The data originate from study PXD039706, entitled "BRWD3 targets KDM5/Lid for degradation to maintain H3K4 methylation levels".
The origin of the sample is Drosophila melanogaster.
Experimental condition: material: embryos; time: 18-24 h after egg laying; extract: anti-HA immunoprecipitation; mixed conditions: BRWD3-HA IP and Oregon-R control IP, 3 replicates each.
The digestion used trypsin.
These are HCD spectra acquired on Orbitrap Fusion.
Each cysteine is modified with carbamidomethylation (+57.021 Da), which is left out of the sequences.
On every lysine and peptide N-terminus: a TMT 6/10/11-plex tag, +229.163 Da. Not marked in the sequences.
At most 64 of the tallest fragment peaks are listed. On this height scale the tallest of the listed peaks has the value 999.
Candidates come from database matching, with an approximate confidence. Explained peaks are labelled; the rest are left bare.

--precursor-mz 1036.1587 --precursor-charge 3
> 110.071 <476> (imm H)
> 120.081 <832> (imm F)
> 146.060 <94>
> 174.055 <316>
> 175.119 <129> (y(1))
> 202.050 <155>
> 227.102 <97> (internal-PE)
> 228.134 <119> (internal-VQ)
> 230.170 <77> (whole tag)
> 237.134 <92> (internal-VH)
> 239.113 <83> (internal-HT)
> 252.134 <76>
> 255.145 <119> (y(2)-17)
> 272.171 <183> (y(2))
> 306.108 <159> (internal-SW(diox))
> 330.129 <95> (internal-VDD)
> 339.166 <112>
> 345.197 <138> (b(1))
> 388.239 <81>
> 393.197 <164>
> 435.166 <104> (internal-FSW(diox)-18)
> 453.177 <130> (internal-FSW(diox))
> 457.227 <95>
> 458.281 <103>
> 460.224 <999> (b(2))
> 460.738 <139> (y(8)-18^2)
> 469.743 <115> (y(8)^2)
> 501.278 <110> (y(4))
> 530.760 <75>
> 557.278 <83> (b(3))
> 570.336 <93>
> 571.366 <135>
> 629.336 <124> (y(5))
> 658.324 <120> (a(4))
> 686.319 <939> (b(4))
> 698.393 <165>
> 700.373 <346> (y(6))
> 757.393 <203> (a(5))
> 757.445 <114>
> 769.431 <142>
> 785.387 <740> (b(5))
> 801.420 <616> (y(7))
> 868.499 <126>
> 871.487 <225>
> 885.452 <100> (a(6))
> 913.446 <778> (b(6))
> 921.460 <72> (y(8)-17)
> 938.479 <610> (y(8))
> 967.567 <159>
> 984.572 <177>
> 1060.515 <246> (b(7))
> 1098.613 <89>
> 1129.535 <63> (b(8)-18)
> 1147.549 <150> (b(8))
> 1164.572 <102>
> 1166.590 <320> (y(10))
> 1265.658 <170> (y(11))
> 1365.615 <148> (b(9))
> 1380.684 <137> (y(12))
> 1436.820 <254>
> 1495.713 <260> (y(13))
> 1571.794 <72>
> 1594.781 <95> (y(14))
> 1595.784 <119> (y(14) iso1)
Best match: DDPEVQFSW(diox)FVDDVEVHTAQTQPR (prob. 0.90)
Modifications: dioxidation on W9; Elemental formula: C134[13C]4H201N34[15N]O47; Theoretical neutral mass: 3105.4519 Da; Intensity explained: 77%; Bonds covered: 21 of 23; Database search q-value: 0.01; Order not fixed by the main ion series: E15-V16, T21-Q22